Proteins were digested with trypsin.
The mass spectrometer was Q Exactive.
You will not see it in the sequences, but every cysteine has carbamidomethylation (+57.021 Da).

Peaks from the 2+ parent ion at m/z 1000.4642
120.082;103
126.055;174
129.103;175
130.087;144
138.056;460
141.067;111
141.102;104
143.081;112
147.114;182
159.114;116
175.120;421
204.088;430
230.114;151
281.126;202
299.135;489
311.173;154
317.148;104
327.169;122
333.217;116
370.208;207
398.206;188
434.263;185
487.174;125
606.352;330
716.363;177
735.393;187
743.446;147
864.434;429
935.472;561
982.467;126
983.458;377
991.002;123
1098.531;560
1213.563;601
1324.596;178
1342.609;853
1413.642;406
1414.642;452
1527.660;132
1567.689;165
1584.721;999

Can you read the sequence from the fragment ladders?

Neutral mass 1998.914 Da (precursor m/z 1000.4642, 2+).

y ladder, read from the C-terminal end, beginning with water plus a proton (19.018):
y1 147.114: +128.096 = K
y3 333.217: +186.103 = maybe S + V; order not shown
y4 434.263: +101.046 = T
y6 606.352: +172.089 = maybe A + T; order not shown
y7 735.393: +129.041 = E
y8 864.434: +129.041 = E
y9 935.472: +71.038 = A
y10 1098.531: +163.059 = Y
y11 1213.563: +115.032 = D
y12 1342.609: +129.046 = E
y13 1413.642: +71.033 = A
y15 1584.721: +171.079 = maybe G + N; order not shown
Intact peptide (MH+) less the final y ion: 415.20 = a gap, not read here

From a start of one proton (1.007), the b ions read from the N-terminal end:
b2 143.081: +142.074 = maybe A + A
b3 230.114: +87.033 = S
b4 317.148: +87.034 = S

Across the two ladders, b 317.148 to the complement of y 1584.721: 99.06 = V

Result: [gap 142.074]SSV[gap 171.079]AEDYAEE[gap 172.089]T[gap 186.103]K, incomplete where a mass is shown.

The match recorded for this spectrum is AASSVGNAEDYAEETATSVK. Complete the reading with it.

Gap 142.074 -> AA (142.074)
Gap 171.079 -> GN (171.064)
Gap 172.089 -> TA (172.085)
Gap 186.103 -> SV (186.100)
Total: 1998.902 Da calculated, 1998.914 Da from the precursor.

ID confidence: 99%
Labelled peaks: y1 at 147.114, y3 at 333.217, y4 at 434.263, y6 at 606.352, y7 at 735.393, y8 at 864.434, y9 at 935.472, y10 at 1098.531, y11 at 1213.563, y12 at 1342.609, y13 at 1413.642, y15 at 1584.721, b2 at 143.081, b3 at 230.114, b4 at 317.148, y1-H2O at 129.103, y1-NH3 at 130.087, y12-H2O at 1324.596, y15-NH3 at 1567.689, b4-H2O at 299.135, b5-H2O at 398.206, y13+i at 1414.642